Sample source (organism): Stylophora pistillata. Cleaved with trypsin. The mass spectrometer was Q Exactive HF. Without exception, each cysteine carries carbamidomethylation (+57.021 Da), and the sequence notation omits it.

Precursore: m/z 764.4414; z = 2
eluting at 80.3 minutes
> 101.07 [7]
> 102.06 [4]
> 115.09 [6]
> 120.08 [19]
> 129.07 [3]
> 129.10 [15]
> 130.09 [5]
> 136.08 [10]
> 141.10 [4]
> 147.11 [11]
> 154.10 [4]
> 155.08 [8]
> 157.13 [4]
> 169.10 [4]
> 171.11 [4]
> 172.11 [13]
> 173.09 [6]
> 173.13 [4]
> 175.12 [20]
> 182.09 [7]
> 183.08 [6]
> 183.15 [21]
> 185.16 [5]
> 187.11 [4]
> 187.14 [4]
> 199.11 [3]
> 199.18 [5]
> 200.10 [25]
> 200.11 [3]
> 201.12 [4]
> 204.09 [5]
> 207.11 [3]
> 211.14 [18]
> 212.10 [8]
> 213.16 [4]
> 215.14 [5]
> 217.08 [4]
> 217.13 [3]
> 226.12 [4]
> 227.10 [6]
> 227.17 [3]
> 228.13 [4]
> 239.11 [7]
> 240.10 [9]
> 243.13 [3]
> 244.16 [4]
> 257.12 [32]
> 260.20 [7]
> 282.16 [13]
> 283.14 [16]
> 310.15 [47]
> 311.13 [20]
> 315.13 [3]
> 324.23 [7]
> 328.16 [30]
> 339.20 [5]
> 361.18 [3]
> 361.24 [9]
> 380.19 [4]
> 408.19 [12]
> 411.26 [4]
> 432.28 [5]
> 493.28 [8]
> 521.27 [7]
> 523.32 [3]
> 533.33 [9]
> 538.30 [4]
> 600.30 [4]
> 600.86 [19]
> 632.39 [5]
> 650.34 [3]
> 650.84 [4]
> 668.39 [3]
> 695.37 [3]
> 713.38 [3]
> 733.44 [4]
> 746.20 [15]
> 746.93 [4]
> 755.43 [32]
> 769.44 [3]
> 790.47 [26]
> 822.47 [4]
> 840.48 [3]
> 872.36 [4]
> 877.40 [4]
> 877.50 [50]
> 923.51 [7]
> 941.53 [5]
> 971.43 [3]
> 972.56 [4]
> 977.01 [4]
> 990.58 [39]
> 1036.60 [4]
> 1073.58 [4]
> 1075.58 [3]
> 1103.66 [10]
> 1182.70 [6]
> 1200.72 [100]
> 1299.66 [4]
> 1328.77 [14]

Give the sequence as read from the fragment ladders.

The precursor sits at m/z 764.4414 with charge 2+, so the neutral mass is 1526.868 Da.

The y series is read from the C-terminus and starts from water plus a proton (19.018):
y1 147.11: +128.09 = K
y2 260.20: +113.09 = L/I
y3 361.24: +101.04 = T
y4 432.28: +71.04 = A
y5 533.33: +101.05 = T
y6 632.39: +99.06 = V
y7 733.44: +101.05 = T
y8 790.47: +57.03 = G
y9 877.50: +87.03 = S
y10 990.58: +113.08 = L/I
y11 1103.66: +113.08 = L/I
y12 1200.72: +97.06 = P
y? 1328.77: +128.05 = possibly Q, or A + G
Last y ion to MH+: 199.11 = possibly A + Q

b ions, from the N-terminus, starting at a proton (1.007):
b2 200.10: +199.09 = possibly A + Q
b3 257.12: +57.02 = G
b4 328.16: +71.04 = A
b6 538.30: +210.14 = possibly L/I + P

The steps fix {199.09}GAPLLSGTVTATLK, where a mass stands for residues that they leave open. Mass does not tell L from I, so L stands for either.

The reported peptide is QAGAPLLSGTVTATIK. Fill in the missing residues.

QA accounts for the 199.09 gap (calc. 199.096).
The whole peptide comes to 1526.867 Da, against 1526.868 measured.

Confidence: 99%
Identified fragments: {"a(1)": 101.07, "int AG": 129.07, "y(1)-H2O": 129.10, "y(1)-NH3": 130.09, "int AP-CO": 141.10, "y(1)": 147.11, "int TA-H2O": 155.08, "int AP": 169.10, "a(2)": 172.11, "int TA": 173.09, "int LS-CO": 173.13, "b(2)-H2O": 182.09, "b(2)-NH3": 183.08, "int PL-CO": 183.15, "int TI-CO": 187.14, "int LL-CO": 199.18, "b(2)": 200.10, "int LS": 201.12, "int PL": 211.14, "int TI": 215.14, "int GAP": 226.12, "int LL": 227.17, "b(3)-H2O": 239.11, "b(3)-NH3": 240.10, "b(3)": 257.12, "y(2)": 260.20, "b(4)-H2O": 310.15, "b(4)-NH3": 311.13, "int PLL": 324.23, "b(4)": 328.16, "int GAPL": 339.20, "y(3)": 361.24, "b(5)-NH3": 408.19, "int PLLS": 411.26, "y(4)": 432.28, "b(6)-NH3": 521.27, "y(5)": 533.33, "b(6)": 538.30, "y(12)^2+": 600.86, "y(6)": 632.39, "y(7)": 733.44, "parent-H2O^2+": 755.43, "y(8)": 790.47, "y(9)": 877.50, "y(10)-H2O": 972.56, "y(10)": 990.58, "y(11)": 1103.66, "y(12)-H2O": 1182.70, "y(12)": 1200.72, "y(14)": 1328.77}